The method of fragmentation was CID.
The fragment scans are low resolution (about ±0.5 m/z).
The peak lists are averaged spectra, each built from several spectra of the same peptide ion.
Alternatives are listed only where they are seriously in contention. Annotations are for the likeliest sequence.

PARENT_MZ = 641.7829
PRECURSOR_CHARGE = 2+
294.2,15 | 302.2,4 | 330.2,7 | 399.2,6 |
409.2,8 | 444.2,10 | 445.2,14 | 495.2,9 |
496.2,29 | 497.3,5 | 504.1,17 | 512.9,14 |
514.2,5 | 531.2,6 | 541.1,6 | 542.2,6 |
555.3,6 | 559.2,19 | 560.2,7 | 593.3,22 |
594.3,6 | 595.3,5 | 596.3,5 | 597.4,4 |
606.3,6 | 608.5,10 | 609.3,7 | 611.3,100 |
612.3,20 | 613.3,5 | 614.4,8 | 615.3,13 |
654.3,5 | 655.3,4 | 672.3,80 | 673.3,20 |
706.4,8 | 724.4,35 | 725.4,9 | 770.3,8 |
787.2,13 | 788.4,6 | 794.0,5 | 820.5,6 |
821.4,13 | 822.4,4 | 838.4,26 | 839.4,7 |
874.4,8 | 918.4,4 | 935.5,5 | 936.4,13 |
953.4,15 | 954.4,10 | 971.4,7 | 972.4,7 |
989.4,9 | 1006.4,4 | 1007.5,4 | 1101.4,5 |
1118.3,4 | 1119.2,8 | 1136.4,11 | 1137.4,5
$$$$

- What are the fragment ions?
  y2 +FK (294.2), y3 +D (409.2), y4 +S (496.2), y5 +D (611.3), y6 +L (724.4), y7 +N (838.4), y8 +D (953.4), y9(2+) +A (512.9), b3 +E(pyro)FA (330.2), b4 +D (445.2), b5 +N (559.2), b6 +L (672.3), b7 +D (787.2), b8 +S (874.4), b9 +D (989.4), b10 +F (1136.4), y5-18 (593.3), y6-18 (706.4), y7-17 (821.4), y8-18 (935.5), y8-17 (936.4), y9-18 (1006.4), b6-18 (654.3), b7-17 (770.3), b9-18 (971.4), a3 (302.2), a5 (531.2), y4 iso1 (497.3), b5 iso1 (560.2), y5 iso1 (612.3), b6 iso1 (673.3), y6 iso1 (725.4), y7-17 iso1 (822.4), y7 iso1 (839.4), y8 iso1 (954.4), b10 iso1 (1137.4)

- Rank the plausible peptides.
    E(pyro)FADNLDSDFK [very high, 99%]

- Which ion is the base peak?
  The ion y5 gives the peak at m/z 611.3; it corresponds to the last 5 residues (DSDFK), charge 1+.

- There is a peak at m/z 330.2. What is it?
  Ion b3 is the peak at m/z 330.2: the first 3 residues (EFA), charge 1+.

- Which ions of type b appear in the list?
  b3, b4, b5, b6, b7, b8, b9 and b10.

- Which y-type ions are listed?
  y2, y3, y4, y5, y6, y7, y8 and y9.